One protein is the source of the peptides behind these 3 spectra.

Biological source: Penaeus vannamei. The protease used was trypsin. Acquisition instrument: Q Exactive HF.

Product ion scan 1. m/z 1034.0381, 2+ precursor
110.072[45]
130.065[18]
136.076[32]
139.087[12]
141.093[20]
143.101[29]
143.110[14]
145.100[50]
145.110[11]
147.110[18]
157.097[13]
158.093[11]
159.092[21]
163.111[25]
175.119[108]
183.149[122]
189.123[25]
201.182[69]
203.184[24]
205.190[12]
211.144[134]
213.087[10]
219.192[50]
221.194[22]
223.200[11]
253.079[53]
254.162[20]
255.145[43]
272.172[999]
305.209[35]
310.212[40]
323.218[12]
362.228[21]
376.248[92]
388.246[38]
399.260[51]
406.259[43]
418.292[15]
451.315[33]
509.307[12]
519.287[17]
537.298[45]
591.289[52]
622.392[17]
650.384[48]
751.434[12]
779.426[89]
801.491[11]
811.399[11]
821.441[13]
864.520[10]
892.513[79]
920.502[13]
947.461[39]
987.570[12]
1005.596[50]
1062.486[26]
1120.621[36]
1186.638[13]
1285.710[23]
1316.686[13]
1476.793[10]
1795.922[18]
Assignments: 158.093 = y1-NH3, 175.119 = y1, 213.087 = internal DP, 254.162 = y2-H2O, 255.145 = y2-NH3, 272.172 = y2, 406.259 = b1, 509.307 = a2, 519.287 = b2-H2O, 537.298 = b2, 591.289 = y5, 622.392 = a3, 650.384 = b3, 751.434 = a4, 779.426 = b4, 864.520 = a5, 892.513 = b5, 947.461 = y8, 1005.596 = b6, 1062.486 = y9, 1120.621 = b7, 1476.793 = b10, 1795.922 = b13
ID: (+304.21)-TMLELIN(+0.98)QLDGFDPR (99%)

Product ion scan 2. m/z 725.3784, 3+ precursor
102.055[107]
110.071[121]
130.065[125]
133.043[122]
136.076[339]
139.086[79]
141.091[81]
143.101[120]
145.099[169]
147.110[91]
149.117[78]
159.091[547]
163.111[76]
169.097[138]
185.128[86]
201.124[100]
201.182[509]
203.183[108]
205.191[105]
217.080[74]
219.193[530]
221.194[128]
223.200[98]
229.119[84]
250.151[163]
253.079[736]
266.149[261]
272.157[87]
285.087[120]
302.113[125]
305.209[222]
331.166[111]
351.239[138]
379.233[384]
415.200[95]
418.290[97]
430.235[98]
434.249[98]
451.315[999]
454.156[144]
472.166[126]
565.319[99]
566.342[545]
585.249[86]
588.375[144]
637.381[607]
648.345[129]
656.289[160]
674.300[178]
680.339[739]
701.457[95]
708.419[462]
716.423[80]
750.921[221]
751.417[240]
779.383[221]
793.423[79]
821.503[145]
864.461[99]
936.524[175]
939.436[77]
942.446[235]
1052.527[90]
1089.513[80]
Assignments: 102.055 = a1, 159.091 = imm. W, 217.080 = b2, 266.149 = internal APP, 379.233 = internal LAPP, 415.200 = internal LWD, 451.315 = y1, 472.166 = b5-H2O, 566.342 = y2, 585.249 = b6-H2O, 637.381 = y3, 656.289 = b7-H2O, 674.300 = b7, 680.339 = internal PPALWD, 708.419 = y4, 750.921 = y11^2, 751.417 = y11^2 13C, 821.503 = y5, 936.524 = y6, 939.436 = b10, 1052.527 = b11
ID: ESDTGLAPPALWDLAADK(+304.21) (99%)

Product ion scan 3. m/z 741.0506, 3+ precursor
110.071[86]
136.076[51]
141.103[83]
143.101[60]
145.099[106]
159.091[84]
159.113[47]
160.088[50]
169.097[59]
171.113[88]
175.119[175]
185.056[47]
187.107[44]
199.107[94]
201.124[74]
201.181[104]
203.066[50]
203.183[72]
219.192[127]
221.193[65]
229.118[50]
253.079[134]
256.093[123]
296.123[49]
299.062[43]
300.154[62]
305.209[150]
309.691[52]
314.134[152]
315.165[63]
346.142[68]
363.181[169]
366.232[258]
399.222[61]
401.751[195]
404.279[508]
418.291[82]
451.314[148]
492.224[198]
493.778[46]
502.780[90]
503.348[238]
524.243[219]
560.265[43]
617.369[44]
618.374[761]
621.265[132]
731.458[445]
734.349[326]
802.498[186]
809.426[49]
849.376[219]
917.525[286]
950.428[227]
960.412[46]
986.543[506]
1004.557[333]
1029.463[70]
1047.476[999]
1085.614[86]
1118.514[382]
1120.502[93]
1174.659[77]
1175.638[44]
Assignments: 141.103 = internal AP-CO, 159.113 = internal SV-CO, 169.097 = internal AP, 171.113 = internal VA, 175.119 = y1, 185.056 = internal DS-H2O, 187.107 = internal SV, 199.107 = internal PT, 201.124 = internal DL-CO, 203.066 = internal DS, 229.118 = internal DL, 296.123 = internal PTD-H2O, 300.154 = internal DLA, 314.134 = internal PTD, 363.181 = y3, 399.222 = internal VDLA, 404.279 = b1, 492.224 = y4, 503.348 = b2, 524.243 = y9^2, 618.374 = b3, 621.265 = y5, 731.458 = b4, 734.349 = y6, 802.498 = b5, 849.376 = y7, 917.525 = b6, 950.428 = y8, 986.543 = b7-H2O, 1004.557 = b7, 1029.463 = y9-H2O, 1047.476 = y9, 1085.614 = b8-H2O, 1118.514 = y10, 1174.659 = b9
ID: (+304.21)-VVDLADSVAPTDIEEGMR (99%)

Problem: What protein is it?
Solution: 26S proteasome regulatory subunit 7 (C7M84_002649, A0A3R7MC01).

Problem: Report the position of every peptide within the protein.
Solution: ESDTGLAPPALWDLAADK (74-91), VVDLADSVAPTDIEEGMR (129-146), TMLELINQLDGFDPR (305-319).

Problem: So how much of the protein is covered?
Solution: 51 of 440 residues, which is 12%.